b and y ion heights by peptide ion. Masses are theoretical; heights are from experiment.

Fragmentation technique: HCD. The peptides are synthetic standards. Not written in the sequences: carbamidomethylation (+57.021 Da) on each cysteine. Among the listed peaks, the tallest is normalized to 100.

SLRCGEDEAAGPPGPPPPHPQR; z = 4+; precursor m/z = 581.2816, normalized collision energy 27
    175.12: I = 5 = y1
    201.12: I = 4 = b2
    360.53: I = 14 = y10 3+
    366.20: I = 3 = y6 2+
    392.88: I = 100 = y11 3+
    400.23: I = 7 = y3
    409.68: I = 2 = b7 2+
    411.89: I = 7 = y12 3+
    414.73: I = 8 = y7 2+
    463.25: I = 28 = y8 2+
    474.20: I = 10 = b8 2+
    491.76: I = 12 = y9 2+
    509.72: I = 21 = b9 2+
    540.29: I = 68 = y10 2+
    545.24: I = 8 = b10 2+
    573.75: I = 9 = b11 2+
    588.82: I = 80 = y11 2+
    617.33: I = 30 = y12 2+
    622.27: I = 3 = b12 2+
    634.34: I = 4 = y5
    652.85: I = 8 = y13 2+
    688.37: I = 5 = y14 2+
    703.32: I = 5 = b6
    731.39: I = 7 = y6
    818.35: I = 6 = b7
    828.45: I = 9 = y7
    925.50: I = 4 = y8
    947.39: I = 6 = b8
    982.52: I = 4 = y9
    1018.43: I = 11 = b9
    1079.57: I = 4 = y10
    1089.46: I = 14 = b10
    1146.48: I = 36 = b11

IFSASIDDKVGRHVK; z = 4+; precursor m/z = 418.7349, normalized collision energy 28
    147.11: I = 66 = y1
    246.18: I = 7 = y2
    261.16: I = 11 = b2
    275.18: I = 3 = y7 3+
    313.52: I = 5 = y8 3+
    383.24: I = 4 = y3
    412.27: I = 13 = y7 2+
    418.57: I = 100 = y11 3+
    419.23: I = 61 = b4
    442.25: I = 11 = y12 3+
    469.78: I = 19 = y8 2+
    471.26: I = 8 = y13 3+
    520.28: I = 11 = y14 3+
    527.29: I = 34 = y9 2+
    583.84: I = 25 = y10 2+
    596.36: I = 12 = y5
    619.34: I = 7 = b6
    627.35: I = 84 = y11 2+
    662.87: I = 57 = y12 2+
    695.43: I = 6 = y6
    706.39: I = 48 = y13 2+
    823.53: I = 4 = y7

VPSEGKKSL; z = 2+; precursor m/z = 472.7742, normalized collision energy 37
    132.10: I = 10 = y1
    197.13: I = 15 = b2
    219.13: I = 20 = y2
    284.16: I = 3 = b3
    347.23: I = 32 = y3
    374.71: I = 15 = y7 2+
    413.20: I = 2 = b4
    423.24: I = 99 = y8 2+
    475.32: I = 8 = y4
    532.35: I = 31 = y5
    598.32: I = 3 = b6
    661.39: I = 23 = y6
    748.42: I = 100 = y7
    845.47: I = 24 = y8

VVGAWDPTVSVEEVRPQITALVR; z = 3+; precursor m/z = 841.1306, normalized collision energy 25
    175.12: I = 2 = y1
    199.14: I = 27 = b2
    256.17: I = 27 = b3
    327.20: I = 29 = b4
    513.28: I = 12 = b5
    527.33: I = 1 = y9 2+
    576.86: I = 3 = y10 2+
    628.31: I = 19 = b6
    641.39: I = 2 = y11 2+
    705.91: I = 3 = y12 2+
    725.36: I = 1 = b7
    755.44: I = 3 = y13 2+
    798.96: I = 16 = y14 2+
    812.92: I = 1 = b15 2+
    826.41: I = 1 = b8
    848.49: I = 3 = y15 2+
    897.55: I = 1 = y8
    899.02: I = 4 = y16 2+
    925.48: I = 1 = b17 2+
    925.48: I = 1 = b9
    947.54: I = 100 = y17 2+
    1005.05: I = 53 = y18 2+
    1098.09: I = 43 = y19 2+
    1133.61: I = 5 = y20 2+
    1162.12: I = 44 = y21 2+
    1211.66: I = 1 = y22 2+

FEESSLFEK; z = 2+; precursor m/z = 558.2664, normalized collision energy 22
    147.11: I = 7 = y1
    276.16: I = 5 = y2
    277.12: I = 85 = b2
    406.16: I = 15 = b3
    423.22: I = 8 = y3
    484.73: I = 2 = y8 2+
    493.19: I = 2 = b4
    623.34: I = 9 = y5
    710.37: I = 29 = y6
    839.41: I = 100 = y7
    968.46: I = 17 = y8

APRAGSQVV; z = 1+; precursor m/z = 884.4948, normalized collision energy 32
    325.20: I = 75 = b3
    396.24: I = 15 = b4
    540.29: I = 38 = b6
    668.35: I = 40 = b7
    716.40: I = 100 = y7
    767.42: I = 53 = b8

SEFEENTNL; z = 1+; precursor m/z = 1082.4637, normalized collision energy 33
    217.08: I = 100 = b2
    246.14: I = 15 = y2
    364.15: I = 61 = b3
    493.19: I = 45 = b4
    622.24: I = 21 = b5